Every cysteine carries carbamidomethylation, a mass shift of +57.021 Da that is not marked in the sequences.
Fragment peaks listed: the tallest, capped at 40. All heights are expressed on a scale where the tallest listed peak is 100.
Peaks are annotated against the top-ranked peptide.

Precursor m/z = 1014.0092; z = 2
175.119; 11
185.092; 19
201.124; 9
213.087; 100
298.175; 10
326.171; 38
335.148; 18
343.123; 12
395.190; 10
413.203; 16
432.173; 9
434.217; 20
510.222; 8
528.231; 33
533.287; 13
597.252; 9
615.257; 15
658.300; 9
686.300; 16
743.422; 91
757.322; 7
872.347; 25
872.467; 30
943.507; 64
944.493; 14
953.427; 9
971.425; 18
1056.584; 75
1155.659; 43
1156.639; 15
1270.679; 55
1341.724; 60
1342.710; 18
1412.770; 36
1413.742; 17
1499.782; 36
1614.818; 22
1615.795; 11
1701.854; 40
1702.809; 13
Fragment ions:
| m/z | ion |
|---|---|
| 175.119 | y1 +R |
| 335.148 | y2 +C |
| 434.217 | y3 +V |
| 533.287 | y4 +V |
| 743.422 | y6 +PI |
| 872.467 | y7 +E |
| 943.507 | y8 +A |
| 1056.584 | y9 +L |
| 1155.659 | y10 +V |
| 1270.679 | y11 +D |
| 1341.724 | y12 +A |
| 1412.770 | y13 +A |
| 1499.782 | y14 +S |
| 1614.818 | y15 +D |
| 1701.854 | y16 +S |
| 213.087 | b2 +PD |
| 326.171 | b3 +I |
| 413.203 | b4 +S |
| 528.231 | b5 +D |
| 615.257 | b6 +S |
| 686.300 | b7 +A |
| 971.425 | b10 +ADV |
| 395.190 | b4-H2O |
| 510.222 | b5-H2O |
| 597.252 | b6-H2O |
| 953.427 | b10-H2O |
| 185.092 | a2 |
| 298.175 | a3 |
| 658.300 | a7 |
| 201.124 | internal-IS |
Best match: PDISDSAADVLAEPIVVCR
Match probability: 99%
Elemental formula: C86H143N23O31S
Calculated monoisotopic mass: 2026.0041 Da
Precursor error: -0.1 ppm
Matched intensity: 87%
Backbone bonds with an ion: 16 of 18

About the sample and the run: The peptides come from proteins digested with trypsin. The spectra come from Q Exactive HF, and fragmentation was by HCD.